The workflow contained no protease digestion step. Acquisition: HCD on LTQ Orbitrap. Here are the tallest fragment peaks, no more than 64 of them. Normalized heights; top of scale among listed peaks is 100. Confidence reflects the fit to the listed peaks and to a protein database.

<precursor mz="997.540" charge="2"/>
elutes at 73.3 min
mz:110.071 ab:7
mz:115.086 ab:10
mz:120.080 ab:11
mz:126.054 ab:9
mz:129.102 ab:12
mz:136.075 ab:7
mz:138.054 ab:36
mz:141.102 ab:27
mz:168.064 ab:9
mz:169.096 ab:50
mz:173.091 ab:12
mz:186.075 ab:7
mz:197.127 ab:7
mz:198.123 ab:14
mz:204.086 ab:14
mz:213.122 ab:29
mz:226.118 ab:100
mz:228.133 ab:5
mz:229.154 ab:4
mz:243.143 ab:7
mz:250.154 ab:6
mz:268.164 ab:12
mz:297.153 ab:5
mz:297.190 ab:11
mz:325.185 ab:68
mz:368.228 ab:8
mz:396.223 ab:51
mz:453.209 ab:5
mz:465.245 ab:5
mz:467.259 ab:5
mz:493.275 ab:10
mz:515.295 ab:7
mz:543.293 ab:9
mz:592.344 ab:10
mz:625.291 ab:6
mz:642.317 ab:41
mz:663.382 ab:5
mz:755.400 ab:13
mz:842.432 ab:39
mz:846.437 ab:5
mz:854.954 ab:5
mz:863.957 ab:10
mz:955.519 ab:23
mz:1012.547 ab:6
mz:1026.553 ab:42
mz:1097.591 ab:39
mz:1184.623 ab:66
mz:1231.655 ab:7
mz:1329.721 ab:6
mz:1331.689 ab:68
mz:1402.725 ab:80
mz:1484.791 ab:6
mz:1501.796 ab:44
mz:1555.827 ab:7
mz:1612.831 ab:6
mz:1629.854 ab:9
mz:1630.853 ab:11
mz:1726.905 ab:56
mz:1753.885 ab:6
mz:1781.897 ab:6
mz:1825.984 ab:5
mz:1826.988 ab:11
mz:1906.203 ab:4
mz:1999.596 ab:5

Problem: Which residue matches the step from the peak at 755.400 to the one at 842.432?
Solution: The match is serine (S): gap 87.032, residue mass 87.032.

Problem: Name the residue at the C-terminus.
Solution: G (glycine).

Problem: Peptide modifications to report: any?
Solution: No, none.

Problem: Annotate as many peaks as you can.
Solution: 173.091 is y2, 642.317 is y6, 755.400 is y7, 842.432 is y8, 955.519 is y9, 1026.553 is y10, 1097.591 is y11, 1184.623 is y12, 1331.689 is y13, 1402.725 is y14, 1501.796 is y15, 1629.854 is y16, 1726.905 is y17, 863.957 is y17++, 1825.984 is y18, 169.096 is b2, 268.164 is b3, 493.275 is b5, 592.344 is b6, 663.382 is b7, 625.291 is y6-NH3, 1612.831 is y16-NH3, 854.954 is y17-H2O++, 250.154 is b3-H2O, 141.102 is a2, 197.127 is int PV, 198.123 is int PQ-CO, 226.118 is int PQ, 228.133 is int QV, 325.185 is int VPQ, 396.223 is int PQVA, 543.293 is int PQVAF, 120.080 is imm F, 1630.853 is y16 13C, 1826.988 is y18 13C

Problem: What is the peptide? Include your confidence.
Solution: APVPQVAFSAALSLPRSEPG (confidence 0.99)

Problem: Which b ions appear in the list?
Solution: b2, b3, b5, b6 and b7.

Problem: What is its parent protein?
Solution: EMILIN-1 (EMILIN1, Q9Y6C2), residues 866 to 885.

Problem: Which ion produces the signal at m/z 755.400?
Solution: Ion y7 is the peak at m/z 755.400: the last 7 residues (LPRSEPG), charge 1+.